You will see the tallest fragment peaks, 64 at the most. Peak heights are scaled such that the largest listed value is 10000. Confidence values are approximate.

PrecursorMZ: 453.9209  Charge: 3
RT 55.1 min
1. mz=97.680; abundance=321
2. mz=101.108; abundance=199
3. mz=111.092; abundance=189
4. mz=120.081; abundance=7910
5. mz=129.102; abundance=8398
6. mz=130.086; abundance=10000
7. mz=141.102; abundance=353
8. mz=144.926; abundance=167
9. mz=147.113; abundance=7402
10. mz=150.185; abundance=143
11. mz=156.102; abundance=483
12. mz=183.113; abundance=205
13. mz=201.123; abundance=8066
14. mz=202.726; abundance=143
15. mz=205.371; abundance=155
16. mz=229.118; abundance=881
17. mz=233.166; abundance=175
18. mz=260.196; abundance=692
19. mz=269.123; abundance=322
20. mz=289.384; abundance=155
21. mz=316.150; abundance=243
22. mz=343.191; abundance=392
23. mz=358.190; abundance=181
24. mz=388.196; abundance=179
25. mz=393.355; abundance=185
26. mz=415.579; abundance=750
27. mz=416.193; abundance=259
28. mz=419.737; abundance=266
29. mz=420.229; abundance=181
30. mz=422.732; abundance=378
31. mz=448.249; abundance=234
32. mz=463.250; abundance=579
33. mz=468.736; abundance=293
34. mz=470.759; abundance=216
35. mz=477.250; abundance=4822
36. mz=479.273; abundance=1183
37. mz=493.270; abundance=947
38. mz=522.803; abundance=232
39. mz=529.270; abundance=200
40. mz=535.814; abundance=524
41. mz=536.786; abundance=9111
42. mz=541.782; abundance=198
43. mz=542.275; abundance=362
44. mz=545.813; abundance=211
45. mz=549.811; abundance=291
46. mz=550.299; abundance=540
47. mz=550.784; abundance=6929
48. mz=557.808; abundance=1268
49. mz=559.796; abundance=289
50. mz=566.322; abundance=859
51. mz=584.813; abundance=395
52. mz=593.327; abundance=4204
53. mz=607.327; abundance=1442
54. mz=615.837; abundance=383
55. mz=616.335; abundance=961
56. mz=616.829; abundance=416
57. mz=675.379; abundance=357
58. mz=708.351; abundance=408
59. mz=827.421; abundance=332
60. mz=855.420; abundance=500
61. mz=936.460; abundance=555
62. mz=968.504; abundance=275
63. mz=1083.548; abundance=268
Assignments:
130.086: y1-NH3+
129.102: y1-H2O+
201.123: a2+
120.081: imm. F
147.113: y1+
550.784: b10++
477.250: b9++
607.327: b11++
557.808: y10-NH3++
229.118: b2+
566.322: y10++
415.579: y11+++
260.196: y2+
936.460: b9-NH3+
343.191: b6++
542.275: b10-NH3++
675.379: y6+
269.123: int. PGN
468.736: b9-NH3++
1083.548: b10-NH3+
416.193: int. PGNF
316.150: b3+
448.249: precursor-NH3+++
522.803: y9++
529.270: b5+
101.108: imm. K
541.782: b10-H2O++
420.229: b8++
Best match: DISGRRPGNFIK (confident)
Share of listed intensity explained: 71%
Cleavages seen: 9 of 11
Measured neutral mass: 1358.741 Da
Order not shown by the fragments: G4-R5, P7-G8

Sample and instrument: Species in the dataset: Leishmania tarentolae and Trypanosoma cruzi cruzi. Protein cleavage by trypsin. Which instrument? Q Exactive.